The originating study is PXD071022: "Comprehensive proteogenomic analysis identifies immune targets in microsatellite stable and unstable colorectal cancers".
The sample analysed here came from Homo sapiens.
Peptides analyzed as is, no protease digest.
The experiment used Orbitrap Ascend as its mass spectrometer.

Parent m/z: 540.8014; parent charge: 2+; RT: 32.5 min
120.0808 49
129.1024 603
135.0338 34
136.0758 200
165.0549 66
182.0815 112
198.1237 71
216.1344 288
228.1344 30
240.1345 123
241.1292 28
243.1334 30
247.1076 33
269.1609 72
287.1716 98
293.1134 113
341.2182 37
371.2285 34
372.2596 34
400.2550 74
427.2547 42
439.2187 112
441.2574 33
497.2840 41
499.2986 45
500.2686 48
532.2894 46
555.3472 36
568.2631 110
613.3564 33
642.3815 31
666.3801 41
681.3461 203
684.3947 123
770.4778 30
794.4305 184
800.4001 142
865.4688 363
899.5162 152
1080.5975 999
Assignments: y1 at 182.0815, y3 at 439.2187, y4 at 568.2631, y5 at 681.3461, y6 at 794.4305, y7 at 865.4688, y8++ at 497.2840, b2 at 216.1344, b3 at 287.1716, b4 at 400.2550, b6 at 642.3815, b7 at 770.4778, b8 at 899.5162, y2-H2O at 293.1134, b2-H2O at 198.1237, b3-H2O at 269.1609, b8-H2O++ at 441.2574, a4 at 372.2596, parent-NH3++ at 532.2894, parent at 1080.5975, internal IE at 243.1334, internal IEK at 371.2285, internal AIIE at 427.2547, internal IEKE at 500.2686, immonium Y at 136.0758
Sequences that fit:
* SKAIIEKEY (prob. 99%)
Molecular formula: C49H81N11O16
Theoretical neutral mass: 1079.5863 Da
Backbone bonds with an ion: 8 of 8
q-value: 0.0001
Protein: Alpha-adducin (ADD1, P35611)
Order not shown by the fragments: none